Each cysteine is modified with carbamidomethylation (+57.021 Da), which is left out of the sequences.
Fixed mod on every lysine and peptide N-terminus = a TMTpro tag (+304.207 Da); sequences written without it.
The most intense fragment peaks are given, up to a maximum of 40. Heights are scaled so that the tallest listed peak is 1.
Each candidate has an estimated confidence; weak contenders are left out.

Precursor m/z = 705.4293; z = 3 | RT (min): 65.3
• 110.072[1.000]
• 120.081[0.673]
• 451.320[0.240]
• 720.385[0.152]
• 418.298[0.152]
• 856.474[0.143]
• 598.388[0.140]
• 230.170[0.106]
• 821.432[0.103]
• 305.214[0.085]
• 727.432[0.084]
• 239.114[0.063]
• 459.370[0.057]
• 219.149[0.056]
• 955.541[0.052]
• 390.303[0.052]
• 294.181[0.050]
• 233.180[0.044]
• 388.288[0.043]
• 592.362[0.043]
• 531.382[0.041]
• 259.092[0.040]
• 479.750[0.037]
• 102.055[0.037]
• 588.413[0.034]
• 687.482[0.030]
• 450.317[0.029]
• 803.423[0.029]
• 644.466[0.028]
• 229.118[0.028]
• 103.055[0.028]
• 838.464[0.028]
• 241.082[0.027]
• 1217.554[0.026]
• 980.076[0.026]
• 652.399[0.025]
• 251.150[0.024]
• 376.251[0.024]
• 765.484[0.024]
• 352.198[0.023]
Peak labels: 451.32 (y1 +K), 418.30 (b1 +I), 531.38 (b2 +L), 644.47 (b3 +L), 390.30 (a1), 102.06 (immonium E), 120.08 (immonium F), 305.21 (whole tag)
ID: ILLTQENPFFRK
Probability correct: 60%
Lower-ranked matches: something else 40%
Observed mass: 2113.266 Da
Probable second peptide in the scan: ATAGDTHLGGEDFDNRLVNHFVEEFK, 5+, precursor 706.16. Ions: 598.39 (y2), 720.39 (b5), 727.43 (y3), 821.43 (b6), 856.47 (y4), 955.54 (y5)

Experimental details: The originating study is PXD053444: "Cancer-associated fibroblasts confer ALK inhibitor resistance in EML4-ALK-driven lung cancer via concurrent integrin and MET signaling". Biological source: Homo sapiens. Sample conditions: run type: fraction series; extract: whole proteome (no phospho-enrichment); tmt channels: vehicle (DMSO) or ALK inhibitor (AL1), monoculture or coculture with fibroblasts, 4 replicates each; fraction: 11. Enzyme: trypsin. Instrument and fragmentation method: Q Exactive, HCD.